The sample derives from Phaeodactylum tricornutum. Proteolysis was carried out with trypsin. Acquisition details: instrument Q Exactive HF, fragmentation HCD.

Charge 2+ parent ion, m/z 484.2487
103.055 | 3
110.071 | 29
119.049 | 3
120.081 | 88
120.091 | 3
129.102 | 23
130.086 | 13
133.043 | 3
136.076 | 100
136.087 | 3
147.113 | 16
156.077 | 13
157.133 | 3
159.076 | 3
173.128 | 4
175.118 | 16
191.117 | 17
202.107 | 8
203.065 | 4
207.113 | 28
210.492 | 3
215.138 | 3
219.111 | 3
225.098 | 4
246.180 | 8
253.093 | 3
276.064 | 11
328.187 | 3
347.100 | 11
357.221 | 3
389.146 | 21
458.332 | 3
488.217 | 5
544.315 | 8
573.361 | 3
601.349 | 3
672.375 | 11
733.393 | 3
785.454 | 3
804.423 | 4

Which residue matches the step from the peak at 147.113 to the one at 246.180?
Peak-to-peak difference 99.067; matches valine (V), residue mass 99.068.

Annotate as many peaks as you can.
129.10 (y1-H2O+), 130.09 (y1-NH3+), 133.04 (Imm-C(cam)), 136.08 (Imm-Y), 147.11 (y1+), 207.11 (a2+), 246.18 (y2+), 328.19 (int(DLV)), 347.10 (int(AC(cam)D)), 389.15 (int(C(cam)DL)), 458.33 (y4+), 488.22 (int(C(cam)DLV)), 573.36 (y5+), 733.39 (y6+), 804.42 (y7+)

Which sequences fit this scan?
1. YAC(cam)DLVVK: secure